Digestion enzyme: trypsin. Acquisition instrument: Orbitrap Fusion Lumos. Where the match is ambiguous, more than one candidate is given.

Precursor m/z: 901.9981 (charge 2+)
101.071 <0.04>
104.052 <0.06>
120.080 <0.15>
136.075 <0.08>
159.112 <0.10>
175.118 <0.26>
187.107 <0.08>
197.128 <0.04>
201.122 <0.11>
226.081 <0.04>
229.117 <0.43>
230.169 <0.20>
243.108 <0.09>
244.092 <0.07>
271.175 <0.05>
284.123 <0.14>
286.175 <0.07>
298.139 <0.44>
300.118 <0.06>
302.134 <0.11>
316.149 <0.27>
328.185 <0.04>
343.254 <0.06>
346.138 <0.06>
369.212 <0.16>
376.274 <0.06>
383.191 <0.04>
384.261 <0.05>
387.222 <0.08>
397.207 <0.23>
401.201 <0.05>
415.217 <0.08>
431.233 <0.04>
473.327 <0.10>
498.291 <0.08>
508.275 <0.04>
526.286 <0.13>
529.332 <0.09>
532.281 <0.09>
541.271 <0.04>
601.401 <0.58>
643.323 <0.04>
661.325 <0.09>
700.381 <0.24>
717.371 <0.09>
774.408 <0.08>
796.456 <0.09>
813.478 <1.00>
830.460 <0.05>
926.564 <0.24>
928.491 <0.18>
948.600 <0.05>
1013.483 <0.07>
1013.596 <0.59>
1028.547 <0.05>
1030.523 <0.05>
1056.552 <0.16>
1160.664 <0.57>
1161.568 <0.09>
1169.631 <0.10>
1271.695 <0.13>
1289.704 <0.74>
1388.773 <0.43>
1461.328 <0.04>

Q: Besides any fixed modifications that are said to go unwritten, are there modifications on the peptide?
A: Modifications to report: none.

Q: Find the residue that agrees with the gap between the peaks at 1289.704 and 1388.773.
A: For a gap of 99.069, the match is valine (V), with residue mass 99.068.

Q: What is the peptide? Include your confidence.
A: LDSVVEFSIPDSLLIR
Confidence: firm

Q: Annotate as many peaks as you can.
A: Imm-F (120.080), int. SV-CO (159.112), y1 (175.118), int. SV (187.107), a2 (201.122), b2 (229.117), y2-NH3 (271.175), int. DSV-H2O (284.123), int. SVV (286.175), b3-H2O (298.139), int. PDS (300.118), int. DSV (302.134), b3 (316.149), int. VVE (328.185), y3-NH3 (384.261), a4 (387.222), b4-H2O (397.207), int. DSVV (401.201), b4 (415.217), y9-H2O++ (498.291), int. PDSLL (526.286), y5 (601.401), b6 (643.323), y7-NH3 (796.456), y7 (813.478), y8 (926.564), y9 (1013.596), y10 (1160.664), y11-H2O (1271.695), y11 (1289.704), y12 (1388.773)

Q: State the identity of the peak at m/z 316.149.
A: The ion b3 accounts for m/z 316.149: the first 3 residues (LDS), charge 1+.

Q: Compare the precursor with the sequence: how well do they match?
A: Calculated m/z 901.9986 implies an error of -0.5 ppm.